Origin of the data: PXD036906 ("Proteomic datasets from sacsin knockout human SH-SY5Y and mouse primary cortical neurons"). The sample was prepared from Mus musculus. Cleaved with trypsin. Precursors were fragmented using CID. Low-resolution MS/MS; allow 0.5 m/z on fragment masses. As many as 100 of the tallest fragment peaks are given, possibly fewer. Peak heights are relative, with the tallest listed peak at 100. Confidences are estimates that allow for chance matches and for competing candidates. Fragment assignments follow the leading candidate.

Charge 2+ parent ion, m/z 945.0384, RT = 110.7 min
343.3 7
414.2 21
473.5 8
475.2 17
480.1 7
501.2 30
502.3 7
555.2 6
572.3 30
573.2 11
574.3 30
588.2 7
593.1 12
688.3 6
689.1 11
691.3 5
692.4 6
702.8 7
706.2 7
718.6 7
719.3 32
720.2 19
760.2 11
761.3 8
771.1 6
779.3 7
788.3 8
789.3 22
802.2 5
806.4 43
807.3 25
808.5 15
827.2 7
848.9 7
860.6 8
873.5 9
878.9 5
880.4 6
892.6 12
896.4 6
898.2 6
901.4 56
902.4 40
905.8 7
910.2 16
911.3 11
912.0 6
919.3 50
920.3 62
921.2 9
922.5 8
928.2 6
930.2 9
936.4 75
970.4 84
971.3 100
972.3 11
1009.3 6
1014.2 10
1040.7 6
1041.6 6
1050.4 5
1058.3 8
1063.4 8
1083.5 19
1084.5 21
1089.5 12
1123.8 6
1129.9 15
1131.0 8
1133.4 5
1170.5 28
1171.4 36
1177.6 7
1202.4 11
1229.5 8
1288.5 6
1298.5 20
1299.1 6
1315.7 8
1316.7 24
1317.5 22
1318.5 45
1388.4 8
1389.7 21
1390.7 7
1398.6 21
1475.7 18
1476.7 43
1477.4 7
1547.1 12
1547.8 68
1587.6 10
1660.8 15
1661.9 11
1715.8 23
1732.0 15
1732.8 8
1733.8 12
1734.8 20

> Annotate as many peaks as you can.
574.3 y5, 760.2 y7 +GE, 873.5 y8 +I, 970.4 y9 +P, 1083.5 y10 +L, 1170.5 y11 +S, 1475.7 y14 +SAF, 343.3 b1 +(+229.16)-L, 414.2 b2 +A, 501.2 b3 +S, 572.3 b4 +A, 719.3 b5 +F, 806.4 b6 +S, 919.3 b7 +L, 1315.7 b11, 555.2 b4-NH3, 788.3 b6-H2O, 789.3 b6-NH3, 901.4 b7-H2O, 691.3 a5, 502.3 b3 iso1, 573.2 b4 iso1, 720.2 b5 iso1, 807.3 b6 iso1, 902.4 b7-H2O iso1

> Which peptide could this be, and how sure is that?
(+229.16)-LASAFSLPIGESLAQR (secure)

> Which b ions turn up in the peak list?
b1, b2, b3, b4, b5, b6, b7 and b11.